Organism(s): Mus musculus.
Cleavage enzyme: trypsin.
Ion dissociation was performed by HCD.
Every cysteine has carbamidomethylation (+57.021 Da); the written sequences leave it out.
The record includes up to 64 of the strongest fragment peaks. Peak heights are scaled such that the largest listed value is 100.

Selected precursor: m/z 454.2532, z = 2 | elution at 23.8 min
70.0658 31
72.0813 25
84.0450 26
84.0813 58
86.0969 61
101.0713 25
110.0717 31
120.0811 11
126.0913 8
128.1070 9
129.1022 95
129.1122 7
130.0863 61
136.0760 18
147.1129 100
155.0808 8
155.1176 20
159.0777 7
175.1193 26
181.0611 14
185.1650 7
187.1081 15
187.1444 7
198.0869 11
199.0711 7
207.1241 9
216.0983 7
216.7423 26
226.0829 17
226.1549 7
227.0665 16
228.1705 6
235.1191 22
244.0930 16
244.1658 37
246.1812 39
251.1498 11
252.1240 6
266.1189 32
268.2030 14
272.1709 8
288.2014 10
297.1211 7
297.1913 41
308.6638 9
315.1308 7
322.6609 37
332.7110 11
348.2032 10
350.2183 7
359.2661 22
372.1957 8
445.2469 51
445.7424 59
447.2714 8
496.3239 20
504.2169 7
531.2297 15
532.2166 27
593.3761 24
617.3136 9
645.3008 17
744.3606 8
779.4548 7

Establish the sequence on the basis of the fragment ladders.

The precursor ion (m/z 454.2532, charge 2+) has a neutral mass of 906.492 Da.

y series from the C-terminal end, starting value H2O + H+ (19.018):
y1 147.1129: +128.0951 = K
y2 246.1812: +99.0683 = V
y3 359.2661: +113.0849 = L/I
y4 496.3239: +137.0578 = H
y5 593.3761: +97.0522 = P
Last y ion to whole peptide (MH+): 314.12 = a gap consistent with Q + W

The b series is read from the N-terminus and starts from a proton (1.007):
b2 244.0930: +243.0857 = a gap consistent with D + Q, or E + N, or G + W
b3 315.1308: +71.0378 = A

What the steps support is <243.0857>APHLVK; they leave the rest open. I and L are not distinguished.

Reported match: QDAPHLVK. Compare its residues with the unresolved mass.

243.0857 = QD (calculated 243.086)
Calculated mass 906.492 Da; observed 906.492 Da.

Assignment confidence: 99%
Fragment matches:
imm. P	70.0658
imm. V	72.0813
imm. Q-NH3	84.0450
imm. K-NH3	84.0813
imm. L/I	86.0969
a1	101.0713
imm. H	110.0717
y1-H2O	129.1022
y1-NH3	130.0863
y1	147.1129
internal-PH-CO	207.1241
a2	216.0983
b2-H2O	226.0829
b2-NH3	227.0665
y2-H2O	228.1705
internal-PH	235.1191
b2	244.0930
y2	246.1812
internal-HL	251.1498
b5-H2O(2+)	266.1189
b3-H2O	297.1211
y5(2+)	297.1913
b3	315.1308
b6-H2O(2+)	322.6609
y6(2+)	332.7110
internal-PHL	348.2032
internal-HLV	350.2183
y3	359.2661
b7-H2O(2+)	372.1957
parent-H2O(2+)	445.2469
parent-NH3(2+)	445.7424
internal-PHLV	447.2714
y4	496.3239
b5-H2O	531.2297
b5-NH3	532.2166
y5	593.3761
b6-NH3	645.3008
b7-NH3	744.3606